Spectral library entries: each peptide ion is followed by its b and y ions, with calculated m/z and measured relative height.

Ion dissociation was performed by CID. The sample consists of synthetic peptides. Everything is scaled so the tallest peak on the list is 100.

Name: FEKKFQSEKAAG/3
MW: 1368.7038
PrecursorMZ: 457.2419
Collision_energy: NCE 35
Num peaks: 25
147.076 3 y2
203.110 3 b3^2
218.114 2 y3
267.158 1 b4^2
277.118 22 b2
340.692 4 b5^2
346.208 7 y4
404.721 10 b6^2
405.213 32 b3
419.209 5 y8^2
448.237 21 b7^2
475.251 5 y5
483.256 22 y9^2
512.759 2 b8^2
533.308 4 b4
547.304 100 y10^2
562.283 23 y6
576.806 25 b9^2
612.325 64 b10^2
647.843 4 b11^2
680.377 2 b5
690.342 2 y7
808.435 2 b6
837.410 7 y8
965.505 2 y9

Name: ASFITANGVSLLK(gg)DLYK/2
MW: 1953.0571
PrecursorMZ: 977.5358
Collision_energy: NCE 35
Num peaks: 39
306.145 3 b3
310.176 5 y2
419.229 4 b4
423.260 8 y3
520.277 8 b5
538.287 24 y4
547.316 1 y8^2
591.314 4 b6
625.361 1 y10^2
682.383 3 y11^2
705.357 4 b7
708.896 3 b13^2
717.901 2 y12^2
762.378 9 b8
766.409 1 b14^2
768.425 14 y13^2
780.425 42 y5
822.951 1 b15^2
824.967 15 y14^2
861.446 9 b9
893.509 38 y6
898.501 10 y15^2
904.483 2 b16^2
942.017 3 y16^2
948.479 7 b10
1006.593 20 y7
1061.563 3 b11
1093.625 100 y8
1174.647 6 b12
1192.694 19 y9
1249.715 51 y10
1363.758 51 y11
1416.785 11 b13
1434.795 33 y12
1531.812 5 b14
1535.843 33 y13
1644.896 5 b15
1648.927 2 y14
1807.959 4 b16

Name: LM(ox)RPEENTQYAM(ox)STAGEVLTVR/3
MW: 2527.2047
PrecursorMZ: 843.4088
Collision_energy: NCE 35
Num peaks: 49
257.644 2 b4^2
274.187 4 y2
358.719 4 y6^2
375.235 19 y3
387.229 4 y7^2
417.228 8 b3
443.708 2 b7^2
473.272 2 y9^2
488.319 27 y4
494.232 4 b8^2
514.281 4 b4
516.788 4 y10^2
558.261 10 b9^2
587.388 21 y5
590.306 10 y11^2
625.824 10 y12^2
639.793 10 b10^2
643.323 10 b5
675.311 21 b11^2
707.356 12 y13^2
716.430 23 y6
748.829 54 b12^2
771.385 15 y14^2
772.366 35 b6
773.452 100 y7
792.345 31 b13^2
821.909 79 y15^2
878.930 65 y16^2
886.409 8 b7
906.898 12 b16^2
943.452 4 y17^2
945.536 25 y9
971.419 29 b17^2
987.456 6 b8
1007.973 8 y18^2
1020.954 48 b18^2
1032.568 27 y10
1056.499 8 y19^2
1077.496 62 b19^2
1115.515 12 b9
1128.020 15 b20^2
1134.550 8 y20^2
1177.554 31 b21^2
1179.604 19 y11
1208.068 2 y21^2
1250.641 12 y12
1278.578 8 b10
1349.615 10 b11
1413.704 4 y13

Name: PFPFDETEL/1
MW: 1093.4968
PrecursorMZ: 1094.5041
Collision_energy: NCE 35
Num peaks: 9
342.181 2 b3
489.250 21 b4
604.277 23 b5
606.262 1 y5
733.319 13 b6
834.367 12 b7
850.383 100 y7
963.409 40 b8
997.451 5 y8

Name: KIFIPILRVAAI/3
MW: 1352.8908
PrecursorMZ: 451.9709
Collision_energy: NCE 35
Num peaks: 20
132.102 2 y1
203.139 12 y2
300.199 6 b5^2
321.719 3 y6^2
356.741 3 b6^2
373.245 3 y4
378.261 2 y7^2
413.283 6 b7^2
426.787 6 y8^2
491.334 10 b8^2
502.339 3 b4
529.346 3 y5
540.868 4 b9^2
576.387 100 b10^2
599.392 7 b5
611.905 54 b11^2
613.405 2 y11^2
642.430 9 y6
712.476 2 b6
755.514 1 y7

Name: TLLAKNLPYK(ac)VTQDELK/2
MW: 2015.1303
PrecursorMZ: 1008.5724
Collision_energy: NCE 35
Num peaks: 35
328.223 3 b3
389.239 2 y3
399.260 4 b4
504.266 3 y4
527.355 3 b5
631.835 1 y10^2
632.325 3 y5
641.398 10 b6
642.390 2 b11^2
692.914 1 b12^2
733.373 20 y6
754.482 22 b7
756.943 1 b13^2
809.446 13 y13^2
832.441 9 y7
844.965 10 y14^2
851.535 2 b8
878.978 2 b15^2
901.507 15 y15^2
935.520 3 b16^2
958.049 2 y16^2
1002.547 1 y8
1165.610 4 y9
1184.704 7 b10
1262.663 100 y10
1283.772 14 b11
1375.747 25 y11
1384.820 3 b12
1489.790 44 y12
1512.878 3 b13
1617.885 6 y13
1627.905 8 b14
1688.922 2 y14
1756.948 4 b15
1870.032 2 b16